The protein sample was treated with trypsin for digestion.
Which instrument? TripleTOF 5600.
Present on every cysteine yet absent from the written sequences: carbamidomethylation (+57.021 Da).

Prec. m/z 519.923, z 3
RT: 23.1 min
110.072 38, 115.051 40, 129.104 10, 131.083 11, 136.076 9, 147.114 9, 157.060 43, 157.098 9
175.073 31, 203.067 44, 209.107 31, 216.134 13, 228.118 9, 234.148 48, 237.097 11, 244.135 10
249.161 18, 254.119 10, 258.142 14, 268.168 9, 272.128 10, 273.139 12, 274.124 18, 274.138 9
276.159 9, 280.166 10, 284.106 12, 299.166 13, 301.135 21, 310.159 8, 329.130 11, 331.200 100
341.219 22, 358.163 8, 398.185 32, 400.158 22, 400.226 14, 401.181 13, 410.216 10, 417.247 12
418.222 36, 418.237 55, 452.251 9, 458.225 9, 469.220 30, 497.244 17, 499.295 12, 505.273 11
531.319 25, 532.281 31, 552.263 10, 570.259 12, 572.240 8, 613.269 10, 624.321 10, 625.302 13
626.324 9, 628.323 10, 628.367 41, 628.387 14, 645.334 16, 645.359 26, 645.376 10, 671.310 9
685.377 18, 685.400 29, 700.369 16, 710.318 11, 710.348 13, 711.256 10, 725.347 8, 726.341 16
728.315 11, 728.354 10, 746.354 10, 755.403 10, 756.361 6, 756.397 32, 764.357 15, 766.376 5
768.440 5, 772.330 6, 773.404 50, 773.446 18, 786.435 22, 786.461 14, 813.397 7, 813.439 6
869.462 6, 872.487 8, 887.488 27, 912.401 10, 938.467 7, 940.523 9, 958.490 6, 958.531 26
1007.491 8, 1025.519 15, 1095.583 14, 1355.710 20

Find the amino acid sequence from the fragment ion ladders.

Neutral precursor mass: 1556.747 Da, from m/z 519.923 at charge 3+.

In the y series, reading runs from the C-terminus and begins at water plus a proton (19.018):
y1 147.114: +128.096 = K
y2 234.148: +87.034 = S
y3 331.200: +97.052 = P
y4 418.222: +87.022 = S
y5 531.319: +113.097 = L/I
y6 628.367: +97.048 = P
y7 685.377: +57.010 = G
y8 786.435: +101.058 = T
y9 887.488: +101.053 = T
y10 958.531: +71.043 = A
y11 1095.583: +137.052 = H
y13 1355.710: +260.127 = a gap that may be L/I + M(+15.99), or P + Y (this step gives no order)
What remains between the final y ion and the whole peptide (MH+)? 202.04 = a gap that may be D + S (this step gives no order)

For the b series, read from the N-terminus and start from a proton (1.007):
b2 203.067: +202.060 = a gap that may be A + M, or D + S (this step gives no order)
b? 772.330: +569.263 = an unresolved gap

Putting the steps together: [gap 202.060][gap 260.127]HATTGPLSPSK. This is not a full sequence. Leu and Ile weigh the same, so both are written L.

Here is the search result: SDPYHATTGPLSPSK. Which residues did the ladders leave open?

SD accounts for the 202.060 gap (calc. 202.059).
PY accounts for the 260.127 gap (calc. 260.116).
Total: 1556.747 Da calculated, 1556.747 Da from the precursor.

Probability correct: 99%
Fragment ions: 331.200 is y3; 234.148 is y2; 203.067 is b2; 628.367 is y6; 110.072 is H immonium; 418.222 is y4; 398.185 is PYH internal; 175.073 is a2; 469.220 is PYHA internal; 887.488 is y9; 958.531 is y10; 531.319 is y5; 786.435 is y8; 1355.710 is y13; 685.377 is y7; 1095.583 is y11; 400.226 is y4-H2O; 216.134 is y2-H2O; 912.401 is b9-H2O; 129.104 is y1-H2O; 272.128 is a3; 268.168 is GPL internal; 940.523 is y10-H2O; 136.076 is Y immonium; 157.098 is y3-H2O++; 147.114 is y1; 869.462 is y9-H2O; 772.330 is b7; 768.440 is y8-H2O